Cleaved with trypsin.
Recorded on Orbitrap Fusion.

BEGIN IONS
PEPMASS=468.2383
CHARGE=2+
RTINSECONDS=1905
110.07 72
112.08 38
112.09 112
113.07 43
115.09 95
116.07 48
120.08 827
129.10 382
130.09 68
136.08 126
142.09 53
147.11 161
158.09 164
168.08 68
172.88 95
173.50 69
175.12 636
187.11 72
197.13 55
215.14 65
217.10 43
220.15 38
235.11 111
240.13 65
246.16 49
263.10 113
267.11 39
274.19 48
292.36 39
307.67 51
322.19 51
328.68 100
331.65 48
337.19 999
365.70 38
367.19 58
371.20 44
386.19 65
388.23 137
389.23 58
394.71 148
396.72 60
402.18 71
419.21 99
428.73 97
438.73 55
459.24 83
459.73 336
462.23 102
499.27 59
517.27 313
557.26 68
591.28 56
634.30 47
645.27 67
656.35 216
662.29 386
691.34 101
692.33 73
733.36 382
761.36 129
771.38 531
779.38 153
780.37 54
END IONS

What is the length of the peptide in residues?
Residues: 7.

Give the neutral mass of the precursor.
(m/z − 1.00728) × 2 = 934.462 Da.

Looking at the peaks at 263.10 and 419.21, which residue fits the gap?
The distance between the peaks is 156.11, which fits the residue mass of arginine (R), 156.10.

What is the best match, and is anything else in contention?
1) FDRENVR (99%)

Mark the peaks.
175.12  y1
274.19  y2
388.23  y3
517.27  y4
337.19  y5++
394.71  y6++
263.10  b2
419.21  b3
662.29  b5
331.65  b5++
761.36  b6
158.09  y1-NH3
371.20  y3-NH3
499.27  y4-H2O
656.35  y5-NH3
328.68  y5-NH3++
771.38  y6-NH3
386.19  y6-NH3++
402.18  b3-NH3
645.27  b5-NH3
235.11  a2
634.30  a5
733.36  a6
459.24  precursor-H2O++
459.73  precursor-NH3++
112.09  immonium R-NH3
120.08  immonium F

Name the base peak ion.
That peak, m/z 337.19, is y5++: the last 5 residues (RENVR), charge 2+.

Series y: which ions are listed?
y1, y2, y3, y4, y5 and y6.

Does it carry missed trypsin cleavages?
1 missed: after R3.

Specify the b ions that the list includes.
b2, b3, b5 and b6.